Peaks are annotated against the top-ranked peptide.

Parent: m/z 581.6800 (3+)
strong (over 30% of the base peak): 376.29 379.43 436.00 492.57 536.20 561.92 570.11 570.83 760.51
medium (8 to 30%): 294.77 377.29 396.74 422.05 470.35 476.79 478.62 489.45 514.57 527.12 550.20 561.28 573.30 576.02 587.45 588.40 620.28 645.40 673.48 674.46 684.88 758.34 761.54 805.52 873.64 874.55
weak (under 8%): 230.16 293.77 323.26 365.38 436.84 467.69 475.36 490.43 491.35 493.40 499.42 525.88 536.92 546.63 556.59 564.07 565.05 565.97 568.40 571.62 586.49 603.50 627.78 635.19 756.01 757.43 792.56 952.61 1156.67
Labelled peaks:
  376.29 y1
  489.45 y2
  586.49 y3
  293.77 y3^2
  673.48 y4
  760.51 y5
  873.64 y6
  620.28 b3
  757.43 b4
  379.43 b4^2
  436.00 b5^2
  492.57 b6^2
  536.20 b7^2
  627.78 b9^2
  568.40 y3-H2O
  576.02 parent-H2O^3
  377.29 y1 13C
Interpretation: [TMT6plex]-DFQHLISSPLK[TMT6plex] - 99%
Molecular formula: C75[13C]8H133N17[15N]2O21 | Calculated monoisotopic mass: 1742.0133 Da | Intensity explained: 46% | Cleavages seen: 8 of 10 | Precursor neutral mass: 1742.018 Da

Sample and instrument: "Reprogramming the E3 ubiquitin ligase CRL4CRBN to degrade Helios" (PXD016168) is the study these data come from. Sample source (organism): Homo sapiens. Sample details: run type: fraction series; strain: Jurkat; material: cells; health: T-cell acute lymphoblastic leukemia cell line; time: 4 hours; tmt channels: vehicle (DMSO) x3, ALV1 1 µM, ALV2 1 µM; fraction: 24. Protease used: trypsin. Instrument and fragmentation method: Orbitrap Fusion Lumos, CID. Expect fragment mass errors of up to 0.5 m/z.